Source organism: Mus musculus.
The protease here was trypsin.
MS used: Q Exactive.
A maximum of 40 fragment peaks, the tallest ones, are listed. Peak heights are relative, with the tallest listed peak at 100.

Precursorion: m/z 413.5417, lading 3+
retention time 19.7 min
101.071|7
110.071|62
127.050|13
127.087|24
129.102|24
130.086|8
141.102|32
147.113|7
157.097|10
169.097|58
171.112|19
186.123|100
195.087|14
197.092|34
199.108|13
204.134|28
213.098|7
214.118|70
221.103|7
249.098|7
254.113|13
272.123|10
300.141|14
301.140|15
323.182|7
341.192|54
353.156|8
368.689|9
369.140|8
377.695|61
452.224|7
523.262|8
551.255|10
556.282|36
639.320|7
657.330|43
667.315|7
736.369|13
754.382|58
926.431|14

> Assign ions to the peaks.
m/z 101.071: Imm-Q
m/z 110.071: Imm-H
m/z 129.102: y1-H2O+
m/z 130.086: y1-NH3+
m/z 147.113: y1+
m/z 157.097: internal-VG
m/z 171.112: internal-PT-CO
m/z 186.123: a2+
m/z 195.087: internal-HG
m/z 197.092: b2-NH3+
m/z 199.108: internal-PT
m/z 204.134: y2+
m/z 214.118: b2+
m/z 272.123: internal-VGD
m/z 323.182: y3-H2O+
m/z 341.192: y3+
m/z 353.156: internal-SQH
m/z 368.689: y7-H2O++
m/z 377.695: y7++
m/z 452.224: y4-NH3+
m/z 551.255: internal-PTSQH
m/z 556.282: y5+
m/z 639.320: y6-H2O+
m/z 657.330: y6+
m/z 736.369: y7-H2O+
m/z 754.382: y7+
m/z 926.431: y9+

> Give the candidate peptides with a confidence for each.
VNVGDPTSQHGK 0.99